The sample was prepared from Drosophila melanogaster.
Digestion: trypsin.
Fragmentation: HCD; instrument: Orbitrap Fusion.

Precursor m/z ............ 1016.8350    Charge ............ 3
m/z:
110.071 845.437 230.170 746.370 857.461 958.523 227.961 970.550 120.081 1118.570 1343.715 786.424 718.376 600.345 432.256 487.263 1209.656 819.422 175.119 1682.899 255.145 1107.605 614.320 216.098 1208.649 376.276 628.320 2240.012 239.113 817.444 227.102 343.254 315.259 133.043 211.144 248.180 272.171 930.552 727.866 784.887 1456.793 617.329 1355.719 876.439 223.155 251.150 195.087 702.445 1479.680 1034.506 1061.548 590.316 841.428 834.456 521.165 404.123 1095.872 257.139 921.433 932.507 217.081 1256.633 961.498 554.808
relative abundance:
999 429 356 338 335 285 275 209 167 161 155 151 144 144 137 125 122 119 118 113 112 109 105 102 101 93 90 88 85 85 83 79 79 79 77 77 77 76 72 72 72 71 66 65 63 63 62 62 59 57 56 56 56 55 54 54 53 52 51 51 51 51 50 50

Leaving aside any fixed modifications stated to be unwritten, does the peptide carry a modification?
Yes, the peptide is modified: a TMT 6/10/11-plex tag on the N-terminus, carbamidomethylation on C3 and carbamidomethylation on C8.

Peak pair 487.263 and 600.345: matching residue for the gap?
With a residue mass of 113.084, leucine or isoleucine (L/I) matches the gap of 113.082.

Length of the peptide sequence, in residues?
Residue count: 24.

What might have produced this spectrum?
(+229.16)-INC(+57.02)EVIGC(+57.02)STDSQFTHLAWINTPR
Certainty: secure, 99%
Not ruled out: none

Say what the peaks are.
110.07 imm(H); 845.44 b5; 230.17 intact tag; 746.37 b4; 857.46 y7; 958.52 b6; 970.55 y8; 120.08 imm(F); 786.42 y6; 718.38 a4; 600.35 y5; 487.26 y4; 1209.66 y10 isotope; 175.12 y1; 255.15 y2-17; 1107.61 y9; 216.10 int(SQ); 1208.65 y10; 239.11 int(TH); 817.44 a5; 343.25 b1; 315.26 a1; 133.04 imm(C(cam)); 272.17 y2; 617.33 b3; 1355.72 y11; 223.16 int(HL-28); 251.15 int(HL); 404.12 int(NC(+57.02)E); 217.08 int(TD)

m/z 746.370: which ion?
The peak at m/z 746.370 is the ion b4, which here means the first 4 residues (INCE), charge 1+.

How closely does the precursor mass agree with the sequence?
The error is +1.2 ppm, given a calculated m/z of 1016.8338.